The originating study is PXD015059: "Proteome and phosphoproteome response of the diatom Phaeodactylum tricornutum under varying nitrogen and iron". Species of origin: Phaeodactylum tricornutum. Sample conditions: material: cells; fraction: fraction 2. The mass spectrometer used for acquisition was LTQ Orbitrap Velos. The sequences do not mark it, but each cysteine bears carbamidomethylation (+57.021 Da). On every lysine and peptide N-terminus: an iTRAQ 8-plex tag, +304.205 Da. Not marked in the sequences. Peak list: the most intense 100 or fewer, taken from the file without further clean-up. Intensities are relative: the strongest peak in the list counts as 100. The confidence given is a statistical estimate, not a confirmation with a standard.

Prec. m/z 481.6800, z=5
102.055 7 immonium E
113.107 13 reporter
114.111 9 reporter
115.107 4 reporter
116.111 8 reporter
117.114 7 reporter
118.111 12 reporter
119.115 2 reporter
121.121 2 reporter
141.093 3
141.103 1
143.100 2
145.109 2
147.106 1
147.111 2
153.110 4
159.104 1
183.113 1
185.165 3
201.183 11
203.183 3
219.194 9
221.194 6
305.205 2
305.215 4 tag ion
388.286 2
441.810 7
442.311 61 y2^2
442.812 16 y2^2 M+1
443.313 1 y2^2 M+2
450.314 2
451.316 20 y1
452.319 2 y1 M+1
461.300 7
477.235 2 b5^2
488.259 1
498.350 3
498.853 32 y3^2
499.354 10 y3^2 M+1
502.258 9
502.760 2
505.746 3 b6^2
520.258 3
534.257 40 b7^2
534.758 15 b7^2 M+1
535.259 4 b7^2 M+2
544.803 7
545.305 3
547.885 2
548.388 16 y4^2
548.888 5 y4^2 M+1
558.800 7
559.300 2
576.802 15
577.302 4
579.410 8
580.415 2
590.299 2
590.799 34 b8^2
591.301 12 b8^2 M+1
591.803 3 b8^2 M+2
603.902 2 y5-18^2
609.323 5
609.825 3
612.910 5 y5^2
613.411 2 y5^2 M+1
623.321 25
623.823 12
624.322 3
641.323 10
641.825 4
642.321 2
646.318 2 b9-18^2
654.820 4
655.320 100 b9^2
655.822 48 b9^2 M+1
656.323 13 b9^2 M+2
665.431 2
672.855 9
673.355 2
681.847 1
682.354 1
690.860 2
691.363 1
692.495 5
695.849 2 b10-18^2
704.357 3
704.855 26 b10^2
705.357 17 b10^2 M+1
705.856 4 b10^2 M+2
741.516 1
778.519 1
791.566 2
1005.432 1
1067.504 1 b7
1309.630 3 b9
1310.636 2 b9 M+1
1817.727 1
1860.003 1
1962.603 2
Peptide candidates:
1. SM[Oxidation]REEGGLEVIKK (confidence 0.99)
Molecular formula: C83[13C]21H182N27[15N]3O31S
Theoretical neutral mass: 2403.3924 Da
Error: -11.9 ppm
Explained intensity: 70%
Neutral mass: 2403.364 Da